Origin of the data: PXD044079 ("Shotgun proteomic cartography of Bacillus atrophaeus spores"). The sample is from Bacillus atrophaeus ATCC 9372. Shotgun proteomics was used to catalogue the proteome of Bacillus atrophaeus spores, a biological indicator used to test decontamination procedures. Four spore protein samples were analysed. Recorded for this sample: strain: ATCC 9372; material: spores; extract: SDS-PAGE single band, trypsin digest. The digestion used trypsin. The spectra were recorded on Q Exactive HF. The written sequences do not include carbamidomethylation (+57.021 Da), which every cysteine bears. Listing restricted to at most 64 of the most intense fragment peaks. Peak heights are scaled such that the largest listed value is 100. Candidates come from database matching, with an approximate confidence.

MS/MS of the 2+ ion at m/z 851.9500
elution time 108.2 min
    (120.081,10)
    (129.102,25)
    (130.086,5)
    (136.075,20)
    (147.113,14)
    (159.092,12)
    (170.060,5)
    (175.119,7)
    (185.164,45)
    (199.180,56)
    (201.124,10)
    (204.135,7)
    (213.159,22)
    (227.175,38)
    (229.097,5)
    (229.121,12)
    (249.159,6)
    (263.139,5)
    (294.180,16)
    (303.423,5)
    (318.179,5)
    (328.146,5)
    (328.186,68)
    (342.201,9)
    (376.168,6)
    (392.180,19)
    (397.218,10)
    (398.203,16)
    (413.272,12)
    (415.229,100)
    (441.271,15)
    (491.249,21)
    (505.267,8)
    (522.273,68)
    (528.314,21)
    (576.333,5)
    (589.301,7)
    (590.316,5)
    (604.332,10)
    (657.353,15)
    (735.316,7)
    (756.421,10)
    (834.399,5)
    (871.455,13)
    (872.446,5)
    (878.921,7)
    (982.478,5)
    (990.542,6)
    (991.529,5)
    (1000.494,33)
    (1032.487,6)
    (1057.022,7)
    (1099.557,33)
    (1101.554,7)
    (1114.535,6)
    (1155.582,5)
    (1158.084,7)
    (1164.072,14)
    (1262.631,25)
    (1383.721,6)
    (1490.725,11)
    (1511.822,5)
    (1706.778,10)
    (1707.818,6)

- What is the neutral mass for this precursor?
  It is 1701.885 Da, since (m/z − 1.00728) × 2 gives that value.

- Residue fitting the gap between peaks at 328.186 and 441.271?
  The separation is 113.085, consistent with leucine or isoleucine (L/I) at residue mass 113.084.

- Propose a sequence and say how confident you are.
  #1 VIDLYVEDVELPNGK, almost certain

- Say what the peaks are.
  y1-H2O	129.102
y1-NH3	130.086
imm Y	136.075
y1	147.113
a2	185.164
y2	204.135
b2	213.159
internal-YV	263.139
y3	318.179
b3	328.186
internal-IDL	342.201
internal-DLY	392.180
y4-H2O	397.218
y4-NH3	398.203
a4	413.272
y4	415.229
b4	441.271
internal-DLYV	491.249
internal-IDLY	505.267
y5	528.314
b5	604.332
y6	657.353
y7	756.421
y8	871.455
y9-H2O	982.478
y9	1000.494
y10	1099.557
y11	1262.631
y13	1490.725

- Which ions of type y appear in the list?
  y1, y2, y3, y4, y5, y6, y7, y8, y9, y10, y11 and y13.

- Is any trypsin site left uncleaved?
  It has none.

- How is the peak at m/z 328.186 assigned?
  Identity of m/z 328.186: b3 - the first 3 residues (VID), charge 1+.

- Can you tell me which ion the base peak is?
  The identity of the m/z 415.229 peak is y4: the last 4 residues (PNGK), charge 1+.